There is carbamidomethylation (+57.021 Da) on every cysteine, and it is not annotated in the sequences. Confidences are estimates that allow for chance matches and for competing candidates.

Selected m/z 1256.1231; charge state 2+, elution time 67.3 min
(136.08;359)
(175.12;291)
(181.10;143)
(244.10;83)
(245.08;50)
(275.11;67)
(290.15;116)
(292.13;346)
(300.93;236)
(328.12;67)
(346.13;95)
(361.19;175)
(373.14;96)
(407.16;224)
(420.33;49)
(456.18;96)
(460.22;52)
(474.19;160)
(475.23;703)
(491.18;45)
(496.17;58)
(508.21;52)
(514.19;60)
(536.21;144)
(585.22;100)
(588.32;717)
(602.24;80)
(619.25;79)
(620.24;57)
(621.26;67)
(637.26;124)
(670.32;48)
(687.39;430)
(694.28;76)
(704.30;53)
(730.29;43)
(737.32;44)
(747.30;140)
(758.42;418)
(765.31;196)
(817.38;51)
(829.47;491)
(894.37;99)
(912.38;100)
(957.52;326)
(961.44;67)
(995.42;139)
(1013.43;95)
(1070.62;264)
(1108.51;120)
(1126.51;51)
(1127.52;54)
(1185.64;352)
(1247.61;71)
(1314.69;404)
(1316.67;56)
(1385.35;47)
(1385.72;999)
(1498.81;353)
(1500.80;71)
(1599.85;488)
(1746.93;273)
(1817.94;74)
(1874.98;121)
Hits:
#1 YQDETGAFTIAEDLQAAVINADR (very high)
Mods: none
Elemental formula: C108H167N29O40
Theoretical neutral mass: 2510.1925 Da
Precursor error: +15.6 ppm
Bonds covered: 21 of 22
Observed mass: 2510.232 Da
Order not fixed by the main ion series: Y1-Q2
Peak identities:
(136.08;359) <Y immonium>
(175.12;291) <y1>
(181.10;143) <n/a>
(244.10;83) <internal QD>
(245.08;50) <internal DE>
(275.11;67) <b2-NH3>
(290.15;116) <y2>
(292.13;346) <b2>
(300.93;236) <n/a>
(328.12;67) <internal DET-H2O>
(346.13;95) <internal DET>
(361.19;175) <y3>
(373.14;96) <internal QDE>
(407.16;224) <b3>
(420.33;49) <n/a>
(456.18;96) <n/a>
(460.22;52) <n/a>
(474.19;160) <internal QDET>
(475.23;703) <y4>
(491.18;45) <n/a>
(496.17;58) <n/a>
(508.21;52) <a4>
(514.19;60) <n/a>
(536.21;144) <b4>
(585.22;100) <n/a>
(588.32;717) <y5>
(602.24;80) <n/a>
(619.25;79) <b5-H2O>
(620.24;57) <n/a>
(621.26;67) <n/a>
(637.26;124) <b5>
(670.32;48) <n/a>
(687.39;430) <y6>
(694.28;76) <b6>
(704.30;53) <n/a>
(730.29;43) <n/a>
(737.32;44) <a7>
(747.30;140) <b7-H2O>
(758.42;418) <y7>
(765.31;196) <b7>
(817.38;51) <n/a>
(829.47;491) <y8>
(894.37;99) <b8-H2O>
(912.38;100) <b8>
(957.52;326) <y9>
(961.44;67) <n/a>
(995.42;139) <b9-H2O>
(1013.43;95) <b9>
(1070.62;264) <y10>
(1108.51;120) <b10-H2O>
(1126.51;51) <b10>
(1127.52;54) <n/a>
(1185.64;352) <y11>
(1247.61;71) <precursor-NH3^2>
(1314.69;404) <y12>
(1316.67;56) <n/a>
(1385.35;47) <n/a>
(1385.72;999) <y13>
(1498.81;353) <y14>
(1500.80;71) <n/a>
(1599.85;488) <y15>
(1746.93;273) <y16>
(1817.94;74) <n/a>
(1874.98;121) <y18>

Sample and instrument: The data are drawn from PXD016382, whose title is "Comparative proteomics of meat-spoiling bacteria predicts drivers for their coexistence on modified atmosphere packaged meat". Sample conditions: material: bacterial cells; medium: meat simulation medium; time: exponential growth phase. Enzyme: trypsin. Fragment spectra were generated by HCD and measured on Q Exactive HF-X.